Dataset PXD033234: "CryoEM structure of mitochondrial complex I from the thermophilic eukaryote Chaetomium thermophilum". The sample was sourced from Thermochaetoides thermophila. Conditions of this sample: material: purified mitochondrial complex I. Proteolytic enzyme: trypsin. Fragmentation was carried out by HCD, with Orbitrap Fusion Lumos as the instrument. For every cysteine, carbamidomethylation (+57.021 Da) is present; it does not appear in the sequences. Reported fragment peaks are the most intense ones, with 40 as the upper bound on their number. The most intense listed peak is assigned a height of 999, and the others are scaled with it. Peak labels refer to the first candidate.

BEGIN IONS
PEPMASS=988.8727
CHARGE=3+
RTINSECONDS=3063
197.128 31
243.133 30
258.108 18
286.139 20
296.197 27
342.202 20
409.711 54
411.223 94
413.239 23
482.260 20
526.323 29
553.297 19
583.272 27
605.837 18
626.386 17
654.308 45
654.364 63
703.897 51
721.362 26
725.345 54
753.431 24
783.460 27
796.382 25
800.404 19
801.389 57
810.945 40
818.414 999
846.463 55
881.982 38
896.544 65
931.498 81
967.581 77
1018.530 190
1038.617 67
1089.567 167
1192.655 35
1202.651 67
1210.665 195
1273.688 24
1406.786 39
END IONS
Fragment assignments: 197.128: int. PV; 243.133: b2; 258.108: int. DAA; 286.139: int. VDA; 296.197: int. PVV; 342.202: b3; 409.711: y7²⁺; 411.223: int. DPVV; 413.239: b4; 482.260: int. PVVDA; 526.323: b5; 553.297: int. PVVDAA; 605.837: b12²⁺; 654.364: b13²⁺; 703.897: b14²⁺; 721.362: y6; 753.431: b15²⁺; 783.460: b7; 800.404: y7-H2O; 801.389: y7-NH3; 810.945: b16²⁺; 818.414: y7; 846.463: b17²⁺; 881.982: b18²⁺; 896.544: b8; 931.498: y8; 967.581: b9; 1018.530: y9; 1038.617: b10; 1089.567: y10; 1192.655: b12-H2O; 1202.651: y11; 1210.665: b12; 1273.688: y12; 1406.786: b14
First choice: ELVALKEIAAGDPVVDAAIASIPPSAYQR
Confidence in the match: 99%
Modifications: none | Bonds covered: 20 of 28 | Source protein: MICOS complex subunit MIC60 (CTHT_0073820, G0SHY5) | Residues: 533-561 | Order not shown by the fragments: E1-L2, K6-E7, G11-D12, P24-R29